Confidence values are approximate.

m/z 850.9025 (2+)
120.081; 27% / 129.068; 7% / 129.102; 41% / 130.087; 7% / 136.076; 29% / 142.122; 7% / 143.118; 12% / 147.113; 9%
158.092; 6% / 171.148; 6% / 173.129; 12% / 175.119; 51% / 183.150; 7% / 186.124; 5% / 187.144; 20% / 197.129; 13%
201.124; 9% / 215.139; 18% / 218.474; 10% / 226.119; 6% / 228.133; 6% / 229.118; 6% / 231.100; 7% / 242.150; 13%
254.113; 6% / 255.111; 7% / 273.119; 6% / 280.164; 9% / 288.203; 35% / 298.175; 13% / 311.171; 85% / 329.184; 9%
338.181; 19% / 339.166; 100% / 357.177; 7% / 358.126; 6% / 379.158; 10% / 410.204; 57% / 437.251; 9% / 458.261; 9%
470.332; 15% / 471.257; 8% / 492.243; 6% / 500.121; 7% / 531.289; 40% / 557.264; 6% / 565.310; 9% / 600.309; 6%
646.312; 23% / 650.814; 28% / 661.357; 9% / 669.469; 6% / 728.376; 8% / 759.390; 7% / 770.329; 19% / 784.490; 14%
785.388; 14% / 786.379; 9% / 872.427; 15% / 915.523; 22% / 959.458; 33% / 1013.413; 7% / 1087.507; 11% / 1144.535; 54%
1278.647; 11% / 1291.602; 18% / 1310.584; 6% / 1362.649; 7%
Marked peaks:
120.081	Imm-F
136.076	Imm-Y
158.092	y1-NH3
175.119	y1
228.133	QV internal
242.150	AVA internal
255.111	GQS-H2O internal
273.119	GQS internal
311.171	a4
338.181	y2
339.166	b4
410.204	b5
437.251	y3
557.264	b6
565.310	y4
646.312	y11^2
728.376	y5
785.388	y6
786.379	y15-H2O^2
872.427	y7
959.458	y8
1087.507	y9
1144.535	y10
1291.602	y11
1362.649	y12
Sequence: [Gln->pyro-Glu]-QGAVAFGQSSGYQVYR, 99%
Precursor error: -2.9 ppm
Matched intensity: 55%
Backbone bonds with an ion: 12 of 15
Neutral mass: 1699.790 Da
Stretches of unproven order: Q1-V4

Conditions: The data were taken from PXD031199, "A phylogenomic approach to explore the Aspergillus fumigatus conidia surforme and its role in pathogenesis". Protease for the digest: trypsin. Source instrument: Q Exactive HF.